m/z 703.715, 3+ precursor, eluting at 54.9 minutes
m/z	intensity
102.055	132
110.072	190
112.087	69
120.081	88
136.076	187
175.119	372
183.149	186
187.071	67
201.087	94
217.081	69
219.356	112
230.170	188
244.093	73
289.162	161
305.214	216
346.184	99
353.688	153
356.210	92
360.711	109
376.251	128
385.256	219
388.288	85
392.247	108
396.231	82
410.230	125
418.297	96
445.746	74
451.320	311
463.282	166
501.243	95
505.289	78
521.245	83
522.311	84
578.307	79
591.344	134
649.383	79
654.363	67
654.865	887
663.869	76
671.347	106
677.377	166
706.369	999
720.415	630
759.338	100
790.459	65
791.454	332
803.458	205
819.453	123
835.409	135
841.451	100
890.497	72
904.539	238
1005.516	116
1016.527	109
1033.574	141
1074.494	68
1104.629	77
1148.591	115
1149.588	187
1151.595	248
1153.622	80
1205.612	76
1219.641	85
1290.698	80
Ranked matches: {"(+304.21)-SAQDIAN(+0.98)AELAPTHPIR": "confident, 99%"}
Modifications: a TMTpro tag on the N-terminus and deamidation on N7; Chemical formula: C85[13C]7H150N24[15N]2O30; Share of listed intensity explained: 50%; Order not shown by the fragments: P12-T13, P15-I16
Assignments:
- 102.055: E immonium
- 110.072: H immonium
- 112.087: R-NH3 immonium
- 175.119: y1
- 187.071: int(AN(+0.98))
- 201.087: int(AE)
- 244.093: int(QD)
- 305.214: cleaved tag
- 360.711: y6++
- 385.256: y3
- 392.247: b1
- 396.231: y7++
- 463.282: b2
- 505.289: y4-NH3
- 522.311: y4
- 591.344: b3
- 706.369: b4
- 720.415: y6
- 791.454: y7
- 819.453: b5
- 890.497: b6
- 904.539: y8
- 1005.516: b7
- 1033.574: y9
- 1104.629: y10
- 1205.612: b9
- 1219.641: y11
- 1290.698: y12

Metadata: Material from Arabidopsis thaliana was analysed. Proteins were digested with trypsin. Instrument: Q Exactive HF; fragmentation: HCD.